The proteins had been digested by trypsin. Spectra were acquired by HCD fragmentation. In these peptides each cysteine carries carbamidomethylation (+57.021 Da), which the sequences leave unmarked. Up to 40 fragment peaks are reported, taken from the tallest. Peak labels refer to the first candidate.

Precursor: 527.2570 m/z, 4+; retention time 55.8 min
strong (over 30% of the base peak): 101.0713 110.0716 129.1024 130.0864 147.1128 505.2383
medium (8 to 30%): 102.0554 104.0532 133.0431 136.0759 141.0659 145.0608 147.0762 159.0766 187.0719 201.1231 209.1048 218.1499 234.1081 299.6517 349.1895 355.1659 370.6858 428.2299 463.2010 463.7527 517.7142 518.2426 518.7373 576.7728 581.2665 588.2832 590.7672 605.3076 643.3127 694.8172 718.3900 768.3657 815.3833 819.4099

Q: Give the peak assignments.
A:
129.1024	y1-H2O
110.0716	immonium H
147.1128	y1
101.0713	immonium Q
130.0864	y1-NH3
463.7527	y8²⁺
718.3900	y6
104.0532	immonium M
605.3076	y5
102.0554	immonium E
581.2665	b5
218.1499	y2
428.2299	y7²⁺
209.1048	int(AH)
159.0766	a2
187.0719	b2
355.1659	b6²⁺
590.7672	b10²⁺
588.2832	y5-NH3
694.8172	b12²⁺
349.1895	y3
201.1231	y2-NH3
815.3833	b14²⁺
576.7728	y10-NH3²⁺

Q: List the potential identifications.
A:
1. ADKEHQEVQDAHIQQMAK, 99%

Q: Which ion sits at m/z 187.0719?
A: What appears at m/z 187.0719 is b2, namely the first 2 residues (AD), charge 1+.

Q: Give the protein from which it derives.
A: Cilia- and flagella- associated protein 210 (CFAP210, Q0VFZ6), residues 424 to 441.

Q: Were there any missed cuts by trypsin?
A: The enzyme failed to cut after K3, giving a count of 1.

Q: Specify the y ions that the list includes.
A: y1, y2, y3, y5, y6, y7 and y8.